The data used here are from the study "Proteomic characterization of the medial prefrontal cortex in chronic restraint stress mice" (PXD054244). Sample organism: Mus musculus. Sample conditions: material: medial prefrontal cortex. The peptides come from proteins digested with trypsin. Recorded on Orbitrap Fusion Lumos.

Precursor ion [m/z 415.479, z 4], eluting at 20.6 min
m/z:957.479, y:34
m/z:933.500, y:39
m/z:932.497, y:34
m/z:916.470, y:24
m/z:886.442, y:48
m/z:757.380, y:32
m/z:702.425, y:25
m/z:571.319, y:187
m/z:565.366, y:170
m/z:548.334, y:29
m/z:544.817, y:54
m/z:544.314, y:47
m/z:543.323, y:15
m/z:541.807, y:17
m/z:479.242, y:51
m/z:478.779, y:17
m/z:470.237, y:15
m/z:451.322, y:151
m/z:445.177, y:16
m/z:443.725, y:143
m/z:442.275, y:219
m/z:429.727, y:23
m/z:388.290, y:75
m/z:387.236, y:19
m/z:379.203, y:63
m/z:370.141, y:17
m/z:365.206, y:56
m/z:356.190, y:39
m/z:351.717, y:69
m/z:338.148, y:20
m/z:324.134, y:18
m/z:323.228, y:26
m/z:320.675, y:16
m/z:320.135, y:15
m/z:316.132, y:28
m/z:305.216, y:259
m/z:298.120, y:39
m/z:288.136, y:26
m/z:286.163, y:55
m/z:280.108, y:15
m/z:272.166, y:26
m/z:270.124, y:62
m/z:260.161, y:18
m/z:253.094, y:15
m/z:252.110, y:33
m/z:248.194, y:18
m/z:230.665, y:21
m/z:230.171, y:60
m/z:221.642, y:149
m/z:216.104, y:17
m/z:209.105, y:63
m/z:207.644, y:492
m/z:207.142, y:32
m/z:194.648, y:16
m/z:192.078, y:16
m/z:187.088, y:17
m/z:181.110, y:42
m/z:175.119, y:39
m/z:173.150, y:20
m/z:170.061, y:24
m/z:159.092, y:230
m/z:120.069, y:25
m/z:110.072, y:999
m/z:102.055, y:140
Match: (+304.21)-HEWEAHNK(+304.21)
Estimated confidence: high, 99%
Other contenders: n/a
Mods: a TMTpro tag on the N-terminus and a TMTpro tag on K8
Chemical formula: C62[13C]14H113N17[15N]4O20
Share of listed intensity explained: 70%
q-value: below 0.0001
Protein match: Spectrin beta chain, non-erythrocytic 1 (Sptbn1, Q62261)
Taxon: Mus musculus
Identified fragments:
451.322 y1
565.366 y2
702.425 y3
351.717 y3^2+
387.236 y4^2+
442.275 b1
221.642 b1^2+
571.319 b2
286.163 b2^2+
379.203 b3^2+
886.442 b4
443.725 b4^2+
957.479 b5
479.242 b5^2+
548.334 y2-NH3
470.237 b5-H2O^2+
543.323 a2
181.110 internal-AH-CO
209.105 internal-AH
252.110 internal-HN
288.136 internal-EW-CO
298.120 internal-EW-H2O
316.132 internal-EW
320.135 internal-EAH-H2O
338.148 internal-EAH
445.177 internal-EWE
102.055 immonium E
110.072 immonium H
159.092 immonium W
305.216 tag ion